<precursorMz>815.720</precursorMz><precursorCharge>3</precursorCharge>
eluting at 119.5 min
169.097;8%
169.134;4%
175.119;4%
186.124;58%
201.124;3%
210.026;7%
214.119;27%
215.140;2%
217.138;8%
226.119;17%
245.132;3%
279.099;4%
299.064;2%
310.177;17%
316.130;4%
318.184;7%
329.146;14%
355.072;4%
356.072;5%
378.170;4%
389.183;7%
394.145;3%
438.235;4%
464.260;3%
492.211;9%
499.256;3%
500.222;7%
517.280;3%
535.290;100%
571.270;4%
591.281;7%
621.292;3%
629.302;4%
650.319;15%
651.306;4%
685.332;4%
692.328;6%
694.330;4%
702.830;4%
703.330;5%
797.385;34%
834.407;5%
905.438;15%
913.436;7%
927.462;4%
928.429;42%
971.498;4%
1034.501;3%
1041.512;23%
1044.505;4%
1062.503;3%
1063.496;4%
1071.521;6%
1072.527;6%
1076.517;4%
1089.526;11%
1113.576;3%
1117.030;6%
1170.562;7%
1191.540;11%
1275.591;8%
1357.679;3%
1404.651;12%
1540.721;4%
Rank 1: NVDYVKDAPSWEIMFDPQYK (confidence 99%)
Mods: none
Theoretical neutral mass: 2444.1358 Da
Share of listed intensity explained: 79%
Measured neutral mass: 2444.138 Da
Residues whose order the peaks leave open: N1-V2, K6-D7, P9-S10, Y19-K20
Labelled peaks: y2+ = 310.18, y3+ = 438.24, y4+ = 535.29, y5+ = 650.32, y6+ = 797.39, y7+ = 928.43, y8+ = 1041.51, y9+ = 1170.56, y12+ = 1540.72, b2+ = 214.12, b3+ = 329.15, b4+ = 492.21, b5+ = 591.28, b7+ = 834.41, b8+ = 905.44, b10+ = 1089.53, b11+ = 1275.59, b12+ = 1404.65, b12++ = 702.83, y4-H2O+ = 517.28, b10-H2O+ = 1071.52, b11-H2O++ = 629.30, a2+ = 186.12, internal AP = 169.10, internal IM-CO = 217.14, internal PQ = 226.12, internal IM = 245.13, internal DY = 279.10, internal WE = 316.13, internal VDY = 378.17, internal PQY = 389.18, internal MFD = 394.15, b12++ isotope = 703.33, b10-H2O+ isotope = 1072.53

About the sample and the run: The proteins were cleaved with trypsin. Source instrument: Q Exactive.